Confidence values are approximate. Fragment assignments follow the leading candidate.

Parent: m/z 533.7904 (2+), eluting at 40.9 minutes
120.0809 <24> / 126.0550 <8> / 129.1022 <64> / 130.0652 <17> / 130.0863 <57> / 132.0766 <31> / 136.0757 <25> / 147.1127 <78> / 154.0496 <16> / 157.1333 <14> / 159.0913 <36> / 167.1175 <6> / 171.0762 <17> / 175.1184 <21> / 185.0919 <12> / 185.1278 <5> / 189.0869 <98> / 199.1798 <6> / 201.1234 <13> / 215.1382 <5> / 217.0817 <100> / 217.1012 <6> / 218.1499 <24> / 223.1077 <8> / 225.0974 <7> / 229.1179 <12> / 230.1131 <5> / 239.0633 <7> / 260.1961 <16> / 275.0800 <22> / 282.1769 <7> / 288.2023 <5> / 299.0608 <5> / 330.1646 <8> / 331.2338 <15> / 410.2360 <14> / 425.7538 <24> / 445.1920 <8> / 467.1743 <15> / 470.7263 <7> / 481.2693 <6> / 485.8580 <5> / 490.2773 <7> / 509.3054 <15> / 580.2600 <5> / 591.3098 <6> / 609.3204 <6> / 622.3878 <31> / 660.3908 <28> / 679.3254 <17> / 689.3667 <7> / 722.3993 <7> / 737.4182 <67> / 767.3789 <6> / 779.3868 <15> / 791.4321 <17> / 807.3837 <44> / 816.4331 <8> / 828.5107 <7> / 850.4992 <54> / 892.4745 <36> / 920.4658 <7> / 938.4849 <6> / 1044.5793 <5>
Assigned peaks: 147.11: y1 +K, 260.20: y2 +I, 737.42: y6, 850.50: y7 +I, 425.75: y7²⁺, 490.28: y8²⁺ +E, 217.08: b2 +SE, 330.16: b3 +I, 467.17: b4 +D[+21.9819], 580.26: b5 +L, 679.33: b6 +V, 807.38: b7 +Q, 920.47: b8 +I, 129.10: y1-H2O, 130.09: y1-NH3, 481.27: y8-H2O²⁺, 189.09: a2, 779.39: a7, 892.47: a8
Best hit: SEIDLVQIK with a sodium ion in place of a proton (+21.982 Da); the site is not settled, 90%
Observed mass: 1065.566 Da

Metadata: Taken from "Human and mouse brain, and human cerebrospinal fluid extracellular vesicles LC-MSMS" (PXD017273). Species listed for the study: Homo sapiens and Mus musculus. The study develops and quality-controls protocols for separating extracellular vesicles from human and mouse brain tissue and from human cerebrospinal fluid, characterising them biophysically and by proteomics. This deposited run covers the proteome of extracellular vesicles isolated from human cerebrospinal fluid. Sample details: material: cerebrospinal fluid extracellular vesicles; extract: phosphatidylserine affinity capture (MagCapture), in-gel digestion. Peptides were produced with trypsin as the protease. Fragment spectra were generated by HCD and measured on Q Exactive HF.